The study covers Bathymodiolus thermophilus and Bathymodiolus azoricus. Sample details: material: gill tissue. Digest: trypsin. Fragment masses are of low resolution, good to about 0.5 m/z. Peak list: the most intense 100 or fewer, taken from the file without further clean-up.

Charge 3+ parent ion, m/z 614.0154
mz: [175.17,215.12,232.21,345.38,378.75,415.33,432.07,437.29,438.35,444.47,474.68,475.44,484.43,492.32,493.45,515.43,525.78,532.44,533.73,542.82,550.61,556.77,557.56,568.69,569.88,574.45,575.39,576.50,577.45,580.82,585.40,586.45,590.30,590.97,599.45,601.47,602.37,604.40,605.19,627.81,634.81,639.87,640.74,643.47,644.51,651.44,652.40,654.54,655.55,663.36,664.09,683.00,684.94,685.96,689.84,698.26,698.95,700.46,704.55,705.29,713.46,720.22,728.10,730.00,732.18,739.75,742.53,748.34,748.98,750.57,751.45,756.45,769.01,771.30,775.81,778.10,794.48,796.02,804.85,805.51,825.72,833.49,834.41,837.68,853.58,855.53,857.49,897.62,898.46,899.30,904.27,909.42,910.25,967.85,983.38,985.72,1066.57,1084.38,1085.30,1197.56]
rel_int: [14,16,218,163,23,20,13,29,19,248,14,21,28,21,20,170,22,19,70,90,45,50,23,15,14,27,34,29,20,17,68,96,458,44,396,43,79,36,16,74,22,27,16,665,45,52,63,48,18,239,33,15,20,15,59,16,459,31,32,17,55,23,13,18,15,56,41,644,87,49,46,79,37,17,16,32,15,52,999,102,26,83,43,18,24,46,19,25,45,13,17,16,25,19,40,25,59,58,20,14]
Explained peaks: 232.21 y2, 345.38 y3, 444.47 y4, 515.43 y5, 586.45 y6, 643.47 y7, 985.72 y10, 713.46 y15^2+, 778.10 y16^2+, 415.33 b4, 855.53 b9, 663.36 b14^2+, 698.95 b15^2+, 748.34 b16^2+, 804.85 b17^2+, 833.49 b18^2+, 542.82 b11^2+ or y11^2+, 590.30 b12-H2O^2+ or y12-H2O^2+, 599.45 y12^2+ or b12^2+, 644.51 y7 isotope
Suggested sequence: ATIEGGNIVQTLGAAVLGR
Match probability: 99%
Alternatives: n/a
Modifications: none; Formula: C79H138N24O26; Theoretical neutral mass: 1839.0214 Da; Precursor error: +1.6 ppm; Measured neutral mass: 1839.024 Da; Order not fixed by the main ion series: A1-I3, G5-V9, Q10-L12